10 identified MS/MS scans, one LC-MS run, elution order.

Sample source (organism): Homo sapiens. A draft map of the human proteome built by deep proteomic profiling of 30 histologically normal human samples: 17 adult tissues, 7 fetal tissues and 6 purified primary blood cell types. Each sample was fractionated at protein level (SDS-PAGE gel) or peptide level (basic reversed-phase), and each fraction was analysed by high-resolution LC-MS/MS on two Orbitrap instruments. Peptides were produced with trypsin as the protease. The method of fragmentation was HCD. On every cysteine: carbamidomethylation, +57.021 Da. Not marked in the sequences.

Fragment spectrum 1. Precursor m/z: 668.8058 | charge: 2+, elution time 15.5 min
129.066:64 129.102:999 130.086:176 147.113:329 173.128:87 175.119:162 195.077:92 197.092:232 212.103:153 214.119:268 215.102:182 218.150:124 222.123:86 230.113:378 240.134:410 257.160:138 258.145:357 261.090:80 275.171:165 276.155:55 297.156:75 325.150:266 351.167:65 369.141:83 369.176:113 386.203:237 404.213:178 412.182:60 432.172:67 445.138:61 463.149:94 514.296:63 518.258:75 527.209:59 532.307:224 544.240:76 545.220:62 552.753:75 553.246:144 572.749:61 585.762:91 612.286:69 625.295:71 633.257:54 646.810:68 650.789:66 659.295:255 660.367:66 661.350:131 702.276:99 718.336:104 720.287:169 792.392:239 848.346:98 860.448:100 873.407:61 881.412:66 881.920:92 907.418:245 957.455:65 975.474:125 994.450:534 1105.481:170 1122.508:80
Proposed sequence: [+42.0106]-ATQSDMEKEQK (99%)
Peak labels: 147.113: y1+ | 275.171: y2+ | 404.213: y3+ | 532.307: y4+ | 661.350: y5+ | 792.392: y6+ | 907.418: y7+ | 994.450: y8+ | 1122.508: y9+ | 612.286: y10++ | 215.102: b2+ | 545.220: b5+ | 129.102: y1-H2O+ | 130.086: y1-NH3+ | 257.160: y2-H2O+ | 258.145: y2-NH3+ | 386.203: y3-H2O+ | 514.296: y4-H2O+ | 1105.481: y9-NH3+ | 552.753: y9-H2O++ | 553.246: y9-NH3++ | 197.092: b2-H2O+ | 325.150: b3-H2O+ | 412.182: b4-H2O+ | 527.209: b5-H2O+ | 212.103: internal-TQ-H2O | 230.113: internal-TQ | 261.090: internal-ME | 432.172: internal-TQSD | 463.149: internal-SDME

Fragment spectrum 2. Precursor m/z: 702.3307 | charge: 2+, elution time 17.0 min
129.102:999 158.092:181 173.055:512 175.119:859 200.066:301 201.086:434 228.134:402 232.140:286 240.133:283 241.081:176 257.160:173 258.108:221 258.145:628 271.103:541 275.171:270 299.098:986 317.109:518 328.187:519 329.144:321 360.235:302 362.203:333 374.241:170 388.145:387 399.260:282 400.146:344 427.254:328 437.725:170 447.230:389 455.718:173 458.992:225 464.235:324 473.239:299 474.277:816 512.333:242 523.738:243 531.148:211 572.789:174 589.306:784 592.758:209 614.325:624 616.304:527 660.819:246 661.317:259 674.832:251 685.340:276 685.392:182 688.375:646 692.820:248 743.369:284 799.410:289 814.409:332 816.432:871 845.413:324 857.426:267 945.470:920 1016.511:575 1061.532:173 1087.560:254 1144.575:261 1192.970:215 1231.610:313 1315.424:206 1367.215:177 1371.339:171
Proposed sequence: [+43.0058]-ESGAAEQVDNKGR (99%)
Peak labels: 175.119: y1+ | 232.140: y2+ | 360.235: y3+ | 474.277: y4+ | 589.306: y5+ | 688.375: y6+ | 816.432: y7+ | 945.470: y8+ | 473.239: y8++ | 1016.511: y9+ | 1087.560: y10+ | 1144.575: y11+ | 572.789: y11++ | 1231.610: y12+ | 616.304: y12++ | 173.055: b1+ | 317.109: b3+ | 388.145: b4+ | 158.092: y1-NH3+ | 799.410: y7-NH3+ | 464.235: y8-H2O++ | 299.098: b3-H2O+ | 201.086: internal-AE | 228.134: internal-QV | 258.108: internal-EQ | 329.144: internal-AEQ

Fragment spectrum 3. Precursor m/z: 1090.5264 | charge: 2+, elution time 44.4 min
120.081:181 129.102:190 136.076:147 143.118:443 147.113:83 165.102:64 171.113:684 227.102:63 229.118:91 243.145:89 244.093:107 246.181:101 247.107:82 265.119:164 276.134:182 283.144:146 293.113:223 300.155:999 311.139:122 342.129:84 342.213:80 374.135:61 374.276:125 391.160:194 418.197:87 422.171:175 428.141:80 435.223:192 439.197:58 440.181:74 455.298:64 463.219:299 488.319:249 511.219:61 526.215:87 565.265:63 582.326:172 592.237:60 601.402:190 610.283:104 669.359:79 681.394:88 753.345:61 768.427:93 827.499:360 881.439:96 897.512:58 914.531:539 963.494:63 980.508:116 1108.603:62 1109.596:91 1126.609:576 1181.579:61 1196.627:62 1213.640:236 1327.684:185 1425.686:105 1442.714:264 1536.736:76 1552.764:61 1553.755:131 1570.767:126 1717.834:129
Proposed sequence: AVEYFQDNSPDSPELNKVK (99%)
Peak labels: 147.113: y1+ | 246.181: y2+ | 374.276: y3+ | 488.319: y4+ | 601.402: y5+ | 827.499: y7+ | 914.531: y8+ | 1126.609: y10+ | 1213.640: y11+ | 1327.684: y12+ | 1442.714: y13+ | 1570.767: y14+ | 1717.834: y15+ | 171.113: b2+ | 300.155: b3+ | 463.219: b4+ | 610.283: b5+ | 129.102: y1-H2O+ | 897.512: y8-NH3+ | 1108.603: y10-H2O+ | 1425.686: y13-NH3+ | 1552.764: y14-H2O+ | 1553.755: y14-NH3+ | 143.118: a2+ | 435.223: a4+ | 227.102: internal-PE | 229.118: internal-VE | 243.145: internal-NK | 244.093: internal-QD | 265.119: internal-EY-CO | 276.134: internal-FQ | 283.144: internal-YF-CO | 293.113: internal-EY | 311.139: internal-YF | 342.213: internal-NKV | 391.160: internal-FQD | 422.171: internal-EYF-H2O | 439.197: internal-YFQ | 440.181: internal-EYF | 455.298: internal-LNKV | 526.215: internal-PDSPE | 582.326: internal-PELNK | 681.394: internal-PELNKV | 120.081: immonium F | 136.076: immonium Y

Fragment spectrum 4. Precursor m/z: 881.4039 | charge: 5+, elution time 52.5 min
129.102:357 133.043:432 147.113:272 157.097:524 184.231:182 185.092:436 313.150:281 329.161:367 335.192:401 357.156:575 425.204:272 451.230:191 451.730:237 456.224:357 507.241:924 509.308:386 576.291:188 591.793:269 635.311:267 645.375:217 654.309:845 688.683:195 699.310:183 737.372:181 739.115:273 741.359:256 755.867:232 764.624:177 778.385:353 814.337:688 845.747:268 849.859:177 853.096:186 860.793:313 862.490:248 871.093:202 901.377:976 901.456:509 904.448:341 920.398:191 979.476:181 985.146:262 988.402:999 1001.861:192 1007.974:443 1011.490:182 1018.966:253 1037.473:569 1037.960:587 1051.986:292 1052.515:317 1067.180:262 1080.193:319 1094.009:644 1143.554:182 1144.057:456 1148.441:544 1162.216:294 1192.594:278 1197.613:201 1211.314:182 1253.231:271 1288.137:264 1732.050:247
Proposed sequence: SPQYCQVIHRLPM[+15.9949]PNLKDELHHSGWNTCSSCFGDSTK (90%)
Peak labels: 147.113: y1+ | 335.192: y3+ | 507.241: y5+ | 654.309: y6+ | 814.337: y7+ | 901.377: y8+ | 988.402: y9+ | 1148.441: y10+ | 185.092: b2+ | 313.150: b3+ | 635.311: b10++ | 129.102: y1-H2O+ | 157.097: a2+ | 133.043: immonium C(cam)

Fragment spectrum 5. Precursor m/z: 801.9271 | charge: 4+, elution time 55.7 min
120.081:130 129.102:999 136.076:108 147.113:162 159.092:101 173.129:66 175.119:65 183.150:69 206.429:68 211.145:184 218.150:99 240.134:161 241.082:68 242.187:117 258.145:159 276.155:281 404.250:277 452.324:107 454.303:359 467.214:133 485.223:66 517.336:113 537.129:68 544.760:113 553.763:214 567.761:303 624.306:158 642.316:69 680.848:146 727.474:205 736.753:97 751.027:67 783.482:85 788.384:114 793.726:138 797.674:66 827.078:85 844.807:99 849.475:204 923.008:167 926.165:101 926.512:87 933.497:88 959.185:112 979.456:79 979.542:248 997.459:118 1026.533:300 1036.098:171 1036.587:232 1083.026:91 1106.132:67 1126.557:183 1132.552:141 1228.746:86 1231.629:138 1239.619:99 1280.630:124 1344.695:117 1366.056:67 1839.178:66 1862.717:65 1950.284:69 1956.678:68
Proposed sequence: KSDVEDHSVHLLFSANRWEQVPLIKEK (90%)
Peak labels: 147.113: y1+ | 276.155: y2+ | 404.250: y3+ | 517.336: y4+ | 727.474: y6+ | 849.475: y14++ | 923.008: y15++ | 979.542: y16++ | 1036.098: y17++ | 736.753: y18+++ | 997.459: b9+ | 567.761: b10++ | 624.306: b11++ | 680.848: b12++ | 751.027: b19+++ | 793.726: b20+++ | 1239.619: b21++ | 1344.695: b23++ | 129.102: y1-H2O+ | 258.145: y2-H2O+ | 979.456: b9-H2O+ | 797.674: prec-NH3++++ | 452.324: internal-PLIK | 120.081: immonium F | 159.092: immonium W

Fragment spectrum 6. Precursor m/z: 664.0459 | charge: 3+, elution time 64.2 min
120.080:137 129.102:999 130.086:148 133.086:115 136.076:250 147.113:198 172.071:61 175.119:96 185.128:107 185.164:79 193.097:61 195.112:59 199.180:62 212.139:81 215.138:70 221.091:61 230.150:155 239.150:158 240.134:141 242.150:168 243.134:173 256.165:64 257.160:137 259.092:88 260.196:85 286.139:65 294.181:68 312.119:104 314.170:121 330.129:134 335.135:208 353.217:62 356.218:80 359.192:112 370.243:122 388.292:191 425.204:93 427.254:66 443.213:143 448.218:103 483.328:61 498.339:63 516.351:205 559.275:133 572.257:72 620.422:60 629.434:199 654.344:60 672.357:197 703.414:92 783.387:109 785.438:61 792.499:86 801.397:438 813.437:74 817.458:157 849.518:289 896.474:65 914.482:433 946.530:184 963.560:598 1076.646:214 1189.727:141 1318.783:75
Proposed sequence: TKEEALELINGYIQKIK (99%)
Peak labels: 147.113: y1+ | 260.196: y2+ | 388.292: y3+ | 516.351: y4+ | 629.434: y5+ | 792.499: y6+ | 849.518: y7+ | 963.560: y8+ | 1076.646: y9+ | 1189.727: y10+ | 1318.783: y11+ | 230.150: b2+ | 359.192: b3+ | 559.275: b5+ | 672.357: b6+ | 801.397: b7+ | 914.482: b8+ | 129.102: y1-H2O+ | 130.086: y1-NH3+ | 498.339: y4-H2O+ | 946.530: y8-NH3+ | 212.139: b2-H2O+ | 654.344: b6-H2O+ | 783.387: b7-H2O+ | 896.474: b8-H2O+ | 172.071: internal-NG | 185.128: internal-AL | 193.097: internal-GY-CO | 215.138: internal-LE-CO | 221.091: internal-GY | 242.150: internal-IQ | 243.134: internal-LE | 257.160: internal-QK | 259.092: internal-EE | 312.119: internal-EEA-H2O | 314.170: internal-EAL | 330.129: internal-EEA | 335.135: internal-NGY | 356.218: internal-LEL | 370.243: internal-IQK | 427.254: internal-ALEL | 443.213: internal-EEAL | 448.218: internal-INGY | 483.328: internal-IQKI | 136.076: immonium Y

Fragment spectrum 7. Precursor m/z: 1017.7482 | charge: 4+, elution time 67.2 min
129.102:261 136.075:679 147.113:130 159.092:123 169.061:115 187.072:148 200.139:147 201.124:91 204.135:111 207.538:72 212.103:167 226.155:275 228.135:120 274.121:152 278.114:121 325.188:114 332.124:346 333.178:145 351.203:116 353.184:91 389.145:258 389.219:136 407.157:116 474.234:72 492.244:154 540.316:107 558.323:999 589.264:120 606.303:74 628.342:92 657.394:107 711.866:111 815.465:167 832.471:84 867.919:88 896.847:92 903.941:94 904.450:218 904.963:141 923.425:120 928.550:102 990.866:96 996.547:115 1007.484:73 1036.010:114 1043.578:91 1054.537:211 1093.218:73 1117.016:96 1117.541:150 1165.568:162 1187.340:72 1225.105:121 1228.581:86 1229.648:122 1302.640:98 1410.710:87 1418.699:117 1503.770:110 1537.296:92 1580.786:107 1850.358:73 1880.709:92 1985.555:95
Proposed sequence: EGYGLSWNPNLSGHLLSASDDHTICLWDISAVPKEGK as its M+1 isotope (90%)
Peak labels: 147.113: y1+ | 204.135: y2+ | 333.178: y3+ | 558.323: y5+ | 657.394: y6+ | 815.465: y8+ | 928.550: y9+ | 1043.578: y10+ | 1229.648: y11+ | 1418.699: y26++ | 1580.786: y29++ | 187.072: b2+ | 407.157: b4+ | 129.102: y1-H2O+ | 540.316: y5-H2O+ | 169.061: b2-H2O+ | 332.124: b3-H2O+ | 389.145: b4-H2O+ | 589.264: b6-H2O+ | 904.450: b17-H2O++ | 200.139: internal-NL-CO | 201.124: internal-LS | 212.103: internal-NP | 226.155: internal-PK | 228.135: internal-NL | 274.121: internal-SW | 278.114: internal-GYG | 325.188: internal-PNL | 606.303: internal-PNLSGH | 136.075: immonium Y | 159.092: immonium W

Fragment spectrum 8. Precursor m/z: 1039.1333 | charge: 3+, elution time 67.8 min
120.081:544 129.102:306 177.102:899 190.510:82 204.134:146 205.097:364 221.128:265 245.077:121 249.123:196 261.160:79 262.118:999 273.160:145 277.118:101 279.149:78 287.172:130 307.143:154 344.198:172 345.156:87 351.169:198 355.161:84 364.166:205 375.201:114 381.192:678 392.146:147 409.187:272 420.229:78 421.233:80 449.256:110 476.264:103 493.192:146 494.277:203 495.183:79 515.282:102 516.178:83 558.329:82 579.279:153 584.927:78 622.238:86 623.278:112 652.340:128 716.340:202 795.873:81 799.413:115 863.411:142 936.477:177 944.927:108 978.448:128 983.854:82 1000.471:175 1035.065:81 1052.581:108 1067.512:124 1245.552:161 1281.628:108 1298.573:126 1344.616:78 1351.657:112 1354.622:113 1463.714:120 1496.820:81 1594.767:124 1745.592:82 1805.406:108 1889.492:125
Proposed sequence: GFGFITFEDEQSVDQAVNMHFHDIM[+15.9949]GK (90%)
Peak labels: 204.134: y2+ | 351.169: y3+ | 579.279: y5+ | 716.340: y6+ | 863.411: y7+ | 1000.471: y8+ | 1245.552: y10+ | 623.278: y10++ | 1344.616: y11+ | 205.097: b2+ | 262.118: b3+ | 409.187: b4+ | 129.102: y1-H2O+ | 287.172: y3-CH4SO+ | 515.282: y5-CH4SO+ | 652.340: y6-CH4SO+ | 799.413: y7-CH4SO+ | 1067.512: y9-CH4SO+ | 1351.657: y12-CH4SO+ | 978.448: y17-NH3++ | 177.102: a2+ | 381.192: a4+ | 221.128: internal-TF-CO | 245.077: internal-ED | 249.123: internal-TF | 261.160: internal-FI | 277.118: internal-FE | 345.156: internal-VNM | 392.146: internal-FED | 493.192: internal-TFED | 120.081: immonium F

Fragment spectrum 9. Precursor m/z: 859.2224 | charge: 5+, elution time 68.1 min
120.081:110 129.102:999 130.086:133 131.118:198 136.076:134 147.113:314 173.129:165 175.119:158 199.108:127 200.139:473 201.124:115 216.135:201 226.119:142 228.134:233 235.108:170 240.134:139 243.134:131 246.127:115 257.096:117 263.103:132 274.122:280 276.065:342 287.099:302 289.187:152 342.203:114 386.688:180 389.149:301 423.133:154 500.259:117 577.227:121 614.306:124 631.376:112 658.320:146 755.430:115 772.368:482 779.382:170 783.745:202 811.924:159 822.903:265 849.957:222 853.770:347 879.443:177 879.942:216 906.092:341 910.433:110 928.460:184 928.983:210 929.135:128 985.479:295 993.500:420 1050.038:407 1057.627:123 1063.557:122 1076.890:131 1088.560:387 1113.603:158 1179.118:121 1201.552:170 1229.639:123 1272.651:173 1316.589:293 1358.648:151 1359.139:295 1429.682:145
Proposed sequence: ICDFENASKPQSIQESTGSIIEVLSKIDSEGGVSANHTSR as its M+1 isotope (90%)
Peak labels: 175.119: y1+ | 500.259: y4+ | 614.306: y5+ | 772.368: y7+ | 386.688: y7++ | 928.460: y9+ | 985.479: y10+ | 1201.552: y12+ | 1316.589: y13+ | 1429.682: y14+ | 779.382: y15++ | 822.903: y16++ | 879.443: y17++ | 928.983: y18++ | 993.500: y19++ | 1050.038: y20++ | 1272.651: y25++ | 274.122: b2+ | 389.149: b3+ | 1358.648: b25-H2O++ | 1359.139: b25-NH3++ | 246.127: a2+ | 342.203: internal-IEV | 423.133: internal-CDF | 120.081: immonium F | 879.942: y17++ 13C

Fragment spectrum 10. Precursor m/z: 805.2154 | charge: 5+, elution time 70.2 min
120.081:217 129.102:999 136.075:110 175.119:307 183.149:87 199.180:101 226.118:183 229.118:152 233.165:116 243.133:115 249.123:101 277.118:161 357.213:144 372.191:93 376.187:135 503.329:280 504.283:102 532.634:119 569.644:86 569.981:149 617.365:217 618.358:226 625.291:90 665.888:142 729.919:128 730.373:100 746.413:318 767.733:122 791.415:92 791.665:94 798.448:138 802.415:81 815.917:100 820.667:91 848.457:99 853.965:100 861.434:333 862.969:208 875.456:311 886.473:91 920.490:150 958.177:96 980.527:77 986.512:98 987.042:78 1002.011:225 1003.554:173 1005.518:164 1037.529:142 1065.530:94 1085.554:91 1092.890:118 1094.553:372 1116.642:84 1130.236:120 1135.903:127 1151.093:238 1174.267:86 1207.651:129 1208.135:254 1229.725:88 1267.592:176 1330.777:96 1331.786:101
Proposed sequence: KVEFLEDFGSDVNKLLNAYDEHQTLLKEQDSLKR (99%)
Peak labels: 175.119: y1+ | 503.329: y4+ | 618.358: y5+ | 875.456: y7+ | 1003.554: y8+ | 1116.642: y9+ | 1229.725: y10+ | 1330.777: y11+ | 665.888: y11++ | 729.919: y12++ | 798.448: y13++ | 532.634: y13+++ | 862.969: y14++ | 920.490: y15++ | 1002.011: y16++ | 1037.529: y17++ | 1094.553: y18++ | 1151.093: y19++ | 767.733: y19+++ | 1207.651: y20++ | 986.512: y25+++ | 1005.518: y26+++ | 1135.903: y29+++ | 357.213: b3+ | 504.283: b4+ | 617.365: b5+ | 746.413: b6+ | 861.434: b7+ | 1065.530: b9+ | 1267.592: b11+ | 1092.890: b28+++ | 853.965: y14-H2O++ | 1085.554: y18-H2O++ | 625.291: b11-H2O++ | 229.118: internal-VE | 243.133: internal-LE | 249.123: internal-EF-CO | 277.118: internal-EF | 376.187: internal-VEF | 120.081: immonium F | 136.075: immonium Y | 1331.786: y11+ 13C